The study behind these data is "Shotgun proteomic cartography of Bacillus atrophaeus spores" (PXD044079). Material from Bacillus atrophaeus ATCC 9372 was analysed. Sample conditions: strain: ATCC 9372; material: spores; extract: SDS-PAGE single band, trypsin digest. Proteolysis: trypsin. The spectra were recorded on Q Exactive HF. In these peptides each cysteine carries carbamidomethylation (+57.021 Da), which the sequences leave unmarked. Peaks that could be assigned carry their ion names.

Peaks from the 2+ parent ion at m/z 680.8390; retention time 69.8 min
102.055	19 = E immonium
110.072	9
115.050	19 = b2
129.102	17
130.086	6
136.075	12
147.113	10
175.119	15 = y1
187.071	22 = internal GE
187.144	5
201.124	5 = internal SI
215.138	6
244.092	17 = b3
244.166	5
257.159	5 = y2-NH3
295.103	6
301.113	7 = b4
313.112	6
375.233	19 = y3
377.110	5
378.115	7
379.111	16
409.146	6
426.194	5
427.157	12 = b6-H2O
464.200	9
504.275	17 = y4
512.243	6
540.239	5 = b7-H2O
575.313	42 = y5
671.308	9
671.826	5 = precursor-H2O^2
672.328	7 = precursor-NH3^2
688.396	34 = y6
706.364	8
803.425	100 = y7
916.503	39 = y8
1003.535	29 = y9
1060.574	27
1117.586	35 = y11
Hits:
1) GGEGGSIDLAETVR, 0.99
Theoretical neutral mass: 1359.6630 Da
Intensity explained: 72%
Cleavages seen: 11 of 13
Protein: Malate dehydrogenase (BATR1942_12745, A0ABM5M063)
Residues: 371-384
Measured neutral mass: 1359.663 Da
Residues whose order the peaks leave open: T12-V13